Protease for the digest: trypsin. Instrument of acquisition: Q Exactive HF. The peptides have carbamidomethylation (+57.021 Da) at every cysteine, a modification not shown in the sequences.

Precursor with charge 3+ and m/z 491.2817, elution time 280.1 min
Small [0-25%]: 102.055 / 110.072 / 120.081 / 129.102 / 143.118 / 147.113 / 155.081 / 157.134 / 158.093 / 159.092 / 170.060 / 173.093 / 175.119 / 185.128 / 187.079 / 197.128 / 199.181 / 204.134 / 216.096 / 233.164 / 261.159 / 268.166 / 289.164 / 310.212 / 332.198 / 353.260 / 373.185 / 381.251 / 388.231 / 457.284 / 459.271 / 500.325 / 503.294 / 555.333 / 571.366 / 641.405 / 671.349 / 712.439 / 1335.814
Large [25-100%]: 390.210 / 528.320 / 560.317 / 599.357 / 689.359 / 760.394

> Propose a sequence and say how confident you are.
APVLFALAEGLTNR
Probability: 99%

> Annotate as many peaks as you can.
102.055 → imm E
120.081 → imm F
157.134 → internal-AL-CO
158.093 → y1-NH3
175.119 → y1
185.128 → internal-AL
197.128 → internal-PV
216.096 → internal-TN
233.164 → internal-LF-CO
261.159 → internal-LF
268.166 → b3
289.164 → y2
310.212 → internal-PVL
332.198 → internal-LFA
373.185 → y3-NH3
381.251 → b4
390.210 → y3
457.284 → internal-PVLF
500.325 → a5
503.294 → y4
528.320 → b5
560.317 → y5
571.366 → a6
599.357 → b6
641.405 → internal-PVLFAL
671.349 → y6-H2O
689.359 → y6
712.439 → b7
760.394 → y7